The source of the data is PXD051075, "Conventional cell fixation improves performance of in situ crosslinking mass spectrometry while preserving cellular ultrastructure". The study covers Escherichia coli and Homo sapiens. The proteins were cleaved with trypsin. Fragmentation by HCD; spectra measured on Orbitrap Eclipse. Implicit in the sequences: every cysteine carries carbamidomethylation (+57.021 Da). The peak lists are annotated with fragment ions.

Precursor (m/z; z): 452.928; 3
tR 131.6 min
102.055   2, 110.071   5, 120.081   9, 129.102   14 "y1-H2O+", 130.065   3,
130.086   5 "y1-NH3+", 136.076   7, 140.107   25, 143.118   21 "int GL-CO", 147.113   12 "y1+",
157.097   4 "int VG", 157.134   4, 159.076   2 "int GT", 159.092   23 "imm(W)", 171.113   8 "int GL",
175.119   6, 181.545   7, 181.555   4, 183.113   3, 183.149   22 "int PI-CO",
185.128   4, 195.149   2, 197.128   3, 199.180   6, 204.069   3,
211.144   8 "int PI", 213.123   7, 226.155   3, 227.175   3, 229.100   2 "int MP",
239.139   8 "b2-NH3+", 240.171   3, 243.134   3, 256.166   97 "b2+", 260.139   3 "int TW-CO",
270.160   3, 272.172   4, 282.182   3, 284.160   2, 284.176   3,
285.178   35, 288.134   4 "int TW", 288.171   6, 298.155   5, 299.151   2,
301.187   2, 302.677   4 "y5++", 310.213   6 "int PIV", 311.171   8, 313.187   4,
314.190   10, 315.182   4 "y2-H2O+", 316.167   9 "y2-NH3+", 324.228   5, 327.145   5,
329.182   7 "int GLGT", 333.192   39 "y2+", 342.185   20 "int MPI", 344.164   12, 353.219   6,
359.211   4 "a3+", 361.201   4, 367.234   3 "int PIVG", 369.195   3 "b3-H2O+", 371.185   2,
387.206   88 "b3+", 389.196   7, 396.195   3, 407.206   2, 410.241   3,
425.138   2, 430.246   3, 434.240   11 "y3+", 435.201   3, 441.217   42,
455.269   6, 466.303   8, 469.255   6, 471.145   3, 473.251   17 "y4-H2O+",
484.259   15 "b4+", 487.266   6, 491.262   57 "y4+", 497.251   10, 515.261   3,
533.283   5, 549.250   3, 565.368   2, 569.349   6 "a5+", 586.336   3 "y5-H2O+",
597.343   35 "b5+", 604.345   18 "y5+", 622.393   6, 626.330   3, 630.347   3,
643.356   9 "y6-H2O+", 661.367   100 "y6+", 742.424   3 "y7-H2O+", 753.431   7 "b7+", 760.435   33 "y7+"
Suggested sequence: AK[Propionyl]MPIVGLGTWK 90%
Monoisotopic mass: 1355.7635 Da
Explained intensity: 67%
Bonds covered: 10 of 11
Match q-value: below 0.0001
Protein's organism: Homo sapiens
Residues the ladder does not order: A1-K2